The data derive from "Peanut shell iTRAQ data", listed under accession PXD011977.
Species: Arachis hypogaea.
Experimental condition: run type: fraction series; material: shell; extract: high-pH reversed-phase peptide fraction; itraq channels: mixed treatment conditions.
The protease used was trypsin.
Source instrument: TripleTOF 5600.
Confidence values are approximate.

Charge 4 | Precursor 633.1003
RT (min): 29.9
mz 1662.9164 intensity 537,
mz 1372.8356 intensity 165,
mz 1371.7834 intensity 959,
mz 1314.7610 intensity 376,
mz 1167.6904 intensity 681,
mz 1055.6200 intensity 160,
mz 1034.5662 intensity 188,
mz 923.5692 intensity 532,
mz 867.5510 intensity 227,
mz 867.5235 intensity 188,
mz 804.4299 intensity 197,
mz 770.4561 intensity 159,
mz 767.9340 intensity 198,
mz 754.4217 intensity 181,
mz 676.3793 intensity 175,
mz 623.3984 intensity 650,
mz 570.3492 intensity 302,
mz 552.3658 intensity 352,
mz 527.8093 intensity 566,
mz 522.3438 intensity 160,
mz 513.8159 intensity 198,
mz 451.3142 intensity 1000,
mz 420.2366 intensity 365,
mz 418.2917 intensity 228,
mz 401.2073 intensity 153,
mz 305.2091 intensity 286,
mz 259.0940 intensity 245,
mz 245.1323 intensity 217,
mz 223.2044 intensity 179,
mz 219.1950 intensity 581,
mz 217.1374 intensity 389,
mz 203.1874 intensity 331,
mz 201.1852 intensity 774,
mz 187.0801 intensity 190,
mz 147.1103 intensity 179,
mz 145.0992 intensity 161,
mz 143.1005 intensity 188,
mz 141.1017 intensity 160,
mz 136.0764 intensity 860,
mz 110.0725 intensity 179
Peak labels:
- 451.31: y1
- 1371.78: b7
- 136.08: imm Y
- 1167.69: b5
- 623.40: y3
- 527.81: b4 2+
- 1662.92: b9
- 923.57: b3
- 217.14: MI-CO internal
- 1314.76: b6
- 552.37: y2
- 305.21: tag ion
- 245.13: MI internal
- 767.93: b8 2+
- 867.52: y5
- 770.46: y4
Interpretation: [+304.2054]-K[+304.2054]GEMIFGYQPFATK[+304.2054]
Conf.: strong
Competing matches: none close
Modifications: an iTRAQ 8-plex tag on the N-terminus, an iTRAQ 8-plex tag on K1 and an iTRAQ 8-plex tag on K14; Elemental formula: C97[13C]21H185N26[15N]3O29S; Calculated monoisotopic mass: 2528.4229 Da; Precursor error: -20.1 ppm; Matched intensity: 58%; Bonds covered: 11 of 13; Order not shown by the fragments: K1-E3